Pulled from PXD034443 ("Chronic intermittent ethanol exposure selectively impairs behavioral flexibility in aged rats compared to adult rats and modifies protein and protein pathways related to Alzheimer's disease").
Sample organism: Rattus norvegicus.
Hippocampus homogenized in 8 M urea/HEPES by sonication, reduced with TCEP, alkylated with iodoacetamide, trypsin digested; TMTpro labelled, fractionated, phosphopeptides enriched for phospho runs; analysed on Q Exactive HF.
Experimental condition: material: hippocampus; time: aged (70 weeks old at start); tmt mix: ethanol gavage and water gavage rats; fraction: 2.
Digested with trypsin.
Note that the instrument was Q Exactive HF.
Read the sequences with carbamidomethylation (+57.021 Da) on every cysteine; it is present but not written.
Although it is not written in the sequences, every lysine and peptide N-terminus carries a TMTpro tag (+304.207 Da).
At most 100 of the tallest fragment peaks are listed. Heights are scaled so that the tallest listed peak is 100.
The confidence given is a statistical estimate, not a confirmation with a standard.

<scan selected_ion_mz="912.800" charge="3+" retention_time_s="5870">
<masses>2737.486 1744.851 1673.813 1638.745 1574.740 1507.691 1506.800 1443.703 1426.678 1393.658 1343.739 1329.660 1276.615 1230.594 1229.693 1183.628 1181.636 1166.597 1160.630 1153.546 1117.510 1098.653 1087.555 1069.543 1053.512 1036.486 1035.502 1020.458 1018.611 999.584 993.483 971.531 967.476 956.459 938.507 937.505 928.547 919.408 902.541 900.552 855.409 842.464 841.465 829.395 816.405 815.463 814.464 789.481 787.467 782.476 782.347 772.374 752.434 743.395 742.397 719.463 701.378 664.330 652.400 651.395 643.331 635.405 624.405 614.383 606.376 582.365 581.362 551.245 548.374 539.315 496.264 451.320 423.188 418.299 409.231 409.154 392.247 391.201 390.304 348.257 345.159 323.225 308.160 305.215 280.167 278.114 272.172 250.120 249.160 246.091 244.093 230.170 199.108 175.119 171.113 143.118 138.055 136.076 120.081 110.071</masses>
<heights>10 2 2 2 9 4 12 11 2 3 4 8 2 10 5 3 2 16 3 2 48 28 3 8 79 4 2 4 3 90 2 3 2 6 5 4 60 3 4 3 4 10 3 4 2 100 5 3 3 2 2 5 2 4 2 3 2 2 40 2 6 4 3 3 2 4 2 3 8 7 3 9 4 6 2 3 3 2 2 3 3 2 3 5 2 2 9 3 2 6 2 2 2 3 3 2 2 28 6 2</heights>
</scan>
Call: SFIYIAVMNYLPTM[+15.9949]EFSHPR, confident, 99%
Mods: oxidation on M14
Chemical formula: C121[13C]7H191N27[15N]2O33S2
From protein: 5'-3' exonuclease PLD3 (Pld3, Q5FVH2)
Neutral mass: 2735.378 Da
Fragment assignments:
m/z 110.071: H immonium
m/z 120.081: F immonium
m/z 136.076: Y immonium
m/z 143.118: AV-CO internal
m/z 171.113: AV internal
m/z 175.119: y1
m/z 199.108: PT internal
m/z 246.091: MN internal
m/z 250.120: NY-CO internal
m/z 272.172: y2
m/z 278.114: NY internal
m/z 305.215: intact tag
m/z 345.159: VMN internal
m/z 391.201: NYL internal
m/z 392.247: b1
m/z 409.154: MNY internal
m/z 409.231: y3
m/z 496.264: y4
m/z 539.315: b2
m/z 624.405: a3
m/z 643.331: y5
m/z 652.400: b3
m/z 772.374: y6
m/z 787.467: a4
m/z 815.463: b4
m/z 855.409: y7-CH4SO
m/z 900.552: a5
m/z 919.408: y7
m/z 928.547: b5
m/z 956.459: y8-CH4SO
m/z 999.584: b6
m/z 1020.458: y8
m/z 1053.512: y9-CH4SO
m/z 1098.653: b7
m/z 1117.510: y9
m/z 1166.597: y10-CH4SO
m/z 1229.693: b8
m/z 1230.594: y10
m/z 1329.660: y11-CH4SO
m/z 1343.739: b9
m/z 1393.658: y11
m/z 1443.703: y12-CH4SO
m/z 1506.800: b10
m/z 1507.691: y12
m/z 1574.740: y13-CH4SO
m/z 1638.745: y13
m/z 1673.813: y14-CH4SO
m/z 1744.851: y15-CH4SO